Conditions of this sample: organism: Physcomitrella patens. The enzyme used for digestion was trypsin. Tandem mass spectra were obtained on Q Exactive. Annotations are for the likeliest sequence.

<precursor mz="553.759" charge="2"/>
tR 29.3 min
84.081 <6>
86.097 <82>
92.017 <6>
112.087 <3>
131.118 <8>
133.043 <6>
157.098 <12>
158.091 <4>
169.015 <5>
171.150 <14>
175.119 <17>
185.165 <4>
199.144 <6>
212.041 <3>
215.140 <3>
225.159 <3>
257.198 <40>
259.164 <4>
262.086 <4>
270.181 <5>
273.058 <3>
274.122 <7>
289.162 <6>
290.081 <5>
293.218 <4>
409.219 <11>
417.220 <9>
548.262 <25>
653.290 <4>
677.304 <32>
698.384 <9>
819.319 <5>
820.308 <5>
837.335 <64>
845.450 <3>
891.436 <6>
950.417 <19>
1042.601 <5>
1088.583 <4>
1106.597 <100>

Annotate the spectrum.
175.119: y1, 289.162: y2, 417.220: y3, 548.262: y4, 677.304: y5, 837.335: y6, 950.417: y7, 157.098: b2, 270.181: b3, 158.091: y1-NH3, 819.319: y6-H2O, 820.308: y6-NH3, 262.086: C[Carbamidomethyl]E-CO internal, 274.122: IC[Carbamidomethyl] internal, 290.081: C[Carbamidomethyl]E internal, 86.097: immonium L/I, 112.087: immonium R-NH3, 133.043: immonium C(cam)

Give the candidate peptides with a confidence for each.
  GVIC[Carbamidomethyl]EMQNR: 0.99